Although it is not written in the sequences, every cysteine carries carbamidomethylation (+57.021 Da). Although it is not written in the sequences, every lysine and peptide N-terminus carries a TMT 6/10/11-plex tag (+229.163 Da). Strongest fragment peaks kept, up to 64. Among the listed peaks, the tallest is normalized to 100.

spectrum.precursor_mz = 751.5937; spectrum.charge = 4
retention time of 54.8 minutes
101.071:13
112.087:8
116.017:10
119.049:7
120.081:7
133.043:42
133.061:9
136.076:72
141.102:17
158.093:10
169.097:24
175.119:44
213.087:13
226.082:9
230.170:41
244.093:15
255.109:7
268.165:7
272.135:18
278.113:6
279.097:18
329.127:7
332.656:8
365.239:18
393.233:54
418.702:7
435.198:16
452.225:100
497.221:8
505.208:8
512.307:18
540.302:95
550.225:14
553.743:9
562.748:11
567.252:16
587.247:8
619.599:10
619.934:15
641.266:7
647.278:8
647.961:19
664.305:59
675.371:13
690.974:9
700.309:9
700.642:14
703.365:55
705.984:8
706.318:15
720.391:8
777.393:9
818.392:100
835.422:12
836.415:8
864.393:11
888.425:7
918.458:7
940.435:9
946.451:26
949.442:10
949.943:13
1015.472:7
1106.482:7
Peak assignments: 175.119 [y1 +R], 452.225 [y3 +YN], 567.252 [y4 +D], 664.305 [y5 +P], 332.656 [y5(2+)], 777.393 [y6 +L], 949.442 [y17(2+)], 393.233 [b1 +Y], 540.302 [b2 +F], 703.365 [b3 +Y], 818.392 [b4 +D], 946.451 [b5 +Q], 1106.482 [b6 +C], 158.093 [y1-NH3], 272.135 [y2-NH3], 435.198 [y3-NH3], 550.225 [y4-NH3], 647.278 [y5-NH3], 888.425 [y7-NH3], 940.435 [y17-H2O(2+)], 365.239 [a1], 512.307 [a2], 675.371 [a3], 918.458 [a5], 141.102 [int(PA-CO)], 169.097 [int(PA)], 213.087 [int(PD)], 244.093 [int(DQ)], 268.165 [int(PAV)], 278.113 [int(YN)], 279.097 [int(YD)], 329.127 [int(CPA)], 101.071 [Q immonium], 112.087 [R-NH3 immonium], 120.081 [F immonium], 133.043 [C(cam) immonium], 136.076 [Y immonium], 230.170 [whole tag], 949.943 [y17(2+) iso1]
Interpretation: YFYDQCPAVAGYGPIEQLPDYNR plus a calcium ion in place of two protons (+37.947 Da), site not determined
Match probability: 90%
Protein: Cytochrome b-c1 complex subunit 1, mitochondrial (Uqcrc1, Q9CZ13)
Residues: 448-470
Neutral mass: 3002.346 Da

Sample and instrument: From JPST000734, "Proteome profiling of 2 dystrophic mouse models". Material from Mus musculus was analysed. Sample conditions: strain: C57BL/6 background; material: tibialis anterior muscle; health: mixed: healthy and Duchenne muscular dystrophy models; time: 80 weeks of age; multiplexed genotypes: wild type, mdx, mdx52 (3 mice each); fraction: IEF fraction 16. The protein sample was treated with trypsin for digestion. Which instrument and fragmentation? Q Exactive and HCD.